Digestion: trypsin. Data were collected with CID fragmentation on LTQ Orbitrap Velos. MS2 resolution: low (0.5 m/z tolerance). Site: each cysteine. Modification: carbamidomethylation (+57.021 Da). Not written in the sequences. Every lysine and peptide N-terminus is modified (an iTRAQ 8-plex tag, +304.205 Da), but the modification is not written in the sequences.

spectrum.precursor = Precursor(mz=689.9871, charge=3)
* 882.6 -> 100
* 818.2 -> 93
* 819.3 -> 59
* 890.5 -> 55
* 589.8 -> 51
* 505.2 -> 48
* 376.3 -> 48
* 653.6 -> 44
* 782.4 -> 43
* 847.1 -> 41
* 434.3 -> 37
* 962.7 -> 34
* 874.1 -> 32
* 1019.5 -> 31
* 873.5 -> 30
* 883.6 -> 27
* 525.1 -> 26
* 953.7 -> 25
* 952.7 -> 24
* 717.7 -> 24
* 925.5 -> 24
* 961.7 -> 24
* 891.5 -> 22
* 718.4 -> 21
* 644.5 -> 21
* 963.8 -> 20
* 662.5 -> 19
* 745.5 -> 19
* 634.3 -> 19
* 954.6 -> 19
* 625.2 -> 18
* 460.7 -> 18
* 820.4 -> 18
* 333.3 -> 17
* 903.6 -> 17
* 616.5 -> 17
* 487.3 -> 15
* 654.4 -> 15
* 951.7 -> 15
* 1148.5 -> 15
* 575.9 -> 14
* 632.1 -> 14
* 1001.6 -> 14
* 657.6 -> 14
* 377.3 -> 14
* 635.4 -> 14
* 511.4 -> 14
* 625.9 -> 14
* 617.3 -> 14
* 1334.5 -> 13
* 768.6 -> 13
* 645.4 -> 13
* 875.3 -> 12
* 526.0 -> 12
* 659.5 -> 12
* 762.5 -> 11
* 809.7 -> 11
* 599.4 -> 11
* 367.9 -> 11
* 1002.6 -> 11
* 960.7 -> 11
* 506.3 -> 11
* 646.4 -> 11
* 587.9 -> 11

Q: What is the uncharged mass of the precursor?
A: Multiplying (m/z − 1.00728) by 3 gives a neutral mass of 2066.939 Da.

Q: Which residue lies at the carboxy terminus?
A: R, that is, arginine.

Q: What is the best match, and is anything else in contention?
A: EGSRGEEEAGQEEGGSR 0.99

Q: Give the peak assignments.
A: 376.3 y4, 505.2 y5, 634.3 y6, 890.5 y9, 1019.5 y10, 1148.5 y11, 1334.5 y13, 818.2 y16++, 434.3 b1, 367.9 b4++, 460.7 b6++, 589.8 b8++, 625.2 b9++, 653.6 b10++, 782.4 b12++, 847.1 b13++, 616.5 b9-H2O++, 377.3 y4 isotope, 506.3 y5 isotope, 891.5 y9 isotope

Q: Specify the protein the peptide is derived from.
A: E3 ubiquitin-protein ligase HUWE1 (Huwe1, P51593, Rattus norvegicus), residues 1372 to 1388; the same sequence is also encoded elsewhere (other genes: 1).